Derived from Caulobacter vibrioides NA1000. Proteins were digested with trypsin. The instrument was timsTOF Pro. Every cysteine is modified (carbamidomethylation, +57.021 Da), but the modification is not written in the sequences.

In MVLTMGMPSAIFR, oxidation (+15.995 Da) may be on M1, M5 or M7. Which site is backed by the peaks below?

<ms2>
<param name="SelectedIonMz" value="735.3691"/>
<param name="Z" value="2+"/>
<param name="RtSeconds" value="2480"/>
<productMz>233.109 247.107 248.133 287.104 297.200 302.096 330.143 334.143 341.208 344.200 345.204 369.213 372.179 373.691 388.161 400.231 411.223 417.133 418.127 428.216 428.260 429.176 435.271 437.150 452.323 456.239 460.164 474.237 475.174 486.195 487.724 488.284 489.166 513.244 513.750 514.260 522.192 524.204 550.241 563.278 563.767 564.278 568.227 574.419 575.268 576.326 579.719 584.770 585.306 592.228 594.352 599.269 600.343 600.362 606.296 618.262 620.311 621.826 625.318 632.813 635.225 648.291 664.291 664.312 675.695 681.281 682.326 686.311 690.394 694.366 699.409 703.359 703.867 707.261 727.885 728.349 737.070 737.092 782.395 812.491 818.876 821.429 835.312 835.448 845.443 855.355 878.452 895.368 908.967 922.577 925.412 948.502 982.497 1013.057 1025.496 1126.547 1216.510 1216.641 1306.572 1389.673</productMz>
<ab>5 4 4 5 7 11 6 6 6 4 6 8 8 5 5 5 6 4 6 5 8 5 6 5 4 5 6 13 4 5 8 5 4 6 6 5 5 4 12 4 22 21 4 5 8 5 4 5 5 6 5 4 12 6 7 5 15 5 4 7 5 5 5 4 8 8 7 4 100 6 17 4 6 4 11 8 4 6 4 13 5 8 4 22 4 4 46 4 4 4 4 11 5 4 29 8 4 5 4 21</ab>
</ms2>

The modification is on M5: MVLTM(ox)GMPSAIFR. ion(s): y7 2+ at 411.223, y7 at 821.429 and y8 at 878.452 | fits: M5 | does not fit: M7. With the modification on M5 there is a fit to y10 2+ at 563.767, y11 2+ at 620.311 and y9 at 1025.496; with it on M1 there is not.

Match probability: 99%
Ions assigned:
690.394 y6
878.452 y8
1025.496 y9
563.767 y10 2+
620.311 y11 2+
821.429 y7
1126.547 y10
369.213 internal-PSAI
435.271 y3
411.223 y7 2+
513.750 y9 2+ isotope
513.244 y9 2+
585.306 b6-CH4SO
437.150 internal-TM(ox)GM
344.200 b3